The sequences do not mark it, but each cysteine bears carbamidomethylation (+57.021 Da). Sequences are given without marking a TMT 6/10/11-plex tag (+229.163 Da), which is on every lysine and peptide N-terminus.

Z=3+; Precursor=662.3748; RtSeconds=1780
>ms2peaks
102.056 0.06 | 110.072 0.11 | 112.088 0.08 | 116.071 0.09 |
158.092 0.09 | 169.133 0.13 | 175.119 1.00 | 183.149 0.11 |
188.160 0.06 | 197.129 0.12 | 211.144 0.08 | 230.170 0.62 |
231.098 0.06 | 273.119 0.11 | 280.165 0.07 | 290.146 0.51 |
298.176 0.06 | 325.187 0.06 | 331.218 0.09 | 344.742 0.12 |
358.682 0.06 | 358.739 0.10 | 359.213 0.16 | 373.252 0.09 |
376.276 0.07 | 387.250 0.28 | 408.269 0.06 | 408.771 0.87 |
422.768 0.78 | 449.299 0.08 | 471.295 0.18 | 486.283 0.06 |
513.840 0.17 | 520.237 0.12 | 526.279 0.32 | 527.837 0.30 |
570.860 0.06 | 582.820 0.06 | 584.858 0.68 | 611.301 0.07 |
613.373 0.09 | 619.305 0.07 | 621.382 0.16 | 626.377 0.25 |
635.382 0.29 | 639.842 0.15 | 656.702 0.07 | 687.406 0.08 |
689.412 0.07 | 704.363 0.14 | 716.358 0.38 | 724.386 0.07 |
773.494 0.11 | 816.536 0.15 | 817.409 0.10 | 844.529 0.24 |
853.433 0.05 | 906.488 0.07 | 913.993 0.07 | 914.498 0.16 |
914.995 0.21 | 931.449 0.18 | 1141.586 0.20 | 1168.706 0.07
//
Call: EKGAPLNTPVTEDR (99%)
Calculated mass: 1984.0995 Da
Precursor mass error: +1.5 ppm
Explained intensity: 69%
Cleavages seen: 12 of 13
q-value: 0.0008
Taxon: Mus musculus
Residues whose order the peaks leave open: T11-E12
Peaks accounted for: 175.119 -> y1, 290.146 -> y2, 520.237 -> y4, 619.305 -> y5, 716.358 -> y6, 358.682 -> y6++, 817.409 -> y7, 931.449 -> y8, 1141.586 -> y10, 359.213 -> b1, 358.739 -> b2++, 773.494 -> b3, 387.250 -> b3++, 844.529 -> b4, 422.768 -> b4++, 471.295 -> b5++, 527.837 -> b6++, 1168.706 -> b7, 584.858 -> b7++, 635.382 -> b8++, 158.092 -> y1-NH3, 273.119 -> y2-NH3, 626.377 -> b8-H2O++, 331.218 -> a1, 816.536 -> a4, 656.702 -> precursor-NH3+++, 169.133 -> int. PV-CO, 183.149 -> int. PL-CO, 197.129 -> int. PV, 211.144 -> int. PL, 231.098 -> int. TE, 280.165 -> int. TPV-H2O, 298.176 -> int. TPV, 325.187 -> int. PLN, 102.056 -> E immonium, 112.088 -> R-NH3 immonium, 230.170 -> cleaved tag

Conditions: The sample analysed here came from Mus musculus. Conditions of this sample: strain: C57BL/6 background; material: tibialis anterior muscle; health: mixed: healthy and Duchenne muscular dystrophy models; time: 16 weeks of age; multiplexed genotypes: wild type, mdx, mdx52 (3 mice each); fraction: IEF fraction 59. Enzyme used for proteolysis: trypsin. For these measurements the instrument was Q Exactive and fragmentation was done by HCD.